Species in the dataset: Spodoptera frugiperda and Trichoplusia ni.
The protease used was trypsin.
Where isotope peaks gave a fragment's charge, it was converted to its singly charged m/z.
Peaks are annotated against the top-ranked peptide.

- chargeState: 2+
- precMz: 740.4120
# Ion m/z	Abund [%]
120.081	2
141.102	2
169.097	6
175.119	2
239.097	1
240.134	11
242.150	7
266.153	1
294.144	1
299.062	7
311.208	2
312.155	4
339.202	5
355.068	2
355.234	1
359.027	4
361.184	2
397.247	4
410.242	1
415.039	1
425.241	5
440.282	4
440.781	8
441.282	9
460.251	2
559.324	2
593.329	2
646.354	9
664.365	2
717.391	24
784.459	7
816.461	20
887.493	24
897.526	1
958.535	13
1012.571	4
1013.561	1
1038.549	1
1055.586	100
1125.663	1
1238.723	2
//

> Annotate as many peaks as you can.
y11 1055.59, y7 717.39, y9 887.49, y8 816.46, y10 958.54, internal PAA 240.13, y6 646.35, internal AAV 242.15, internal PA 169.10, internal PAAV 339.20, b4 425.24, a4 397.25, b3 312.16, internal PA-28 141.10, y3 361.18, y4 460.25, b7 664.37, b6 593.33, y1 175.12, y5 559.32, y11-17 1038.55, internal PAAVA 410.24, b3-18 294.14

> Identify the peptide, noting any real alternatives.
(-17.03)-QSLLPAAVASVVGER
Posterior probability: 99%

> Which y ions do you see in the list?
y1, y3, y4, y5, y6, y7, y8, y9, y10 and y11.

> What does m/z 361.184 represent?
The peak at m/z 361.184 is the ion y3, which here means the last 3 residues (GER), charge 1+.

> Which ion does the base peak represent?
The peak at m/z 1055.586 is assigned to y11, which represents the last 11 residues (PAAVASVVGER), charge 1+.

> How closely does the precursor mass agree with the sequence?
Theoretical m/z 740.4119; mass error +0.1 ppm.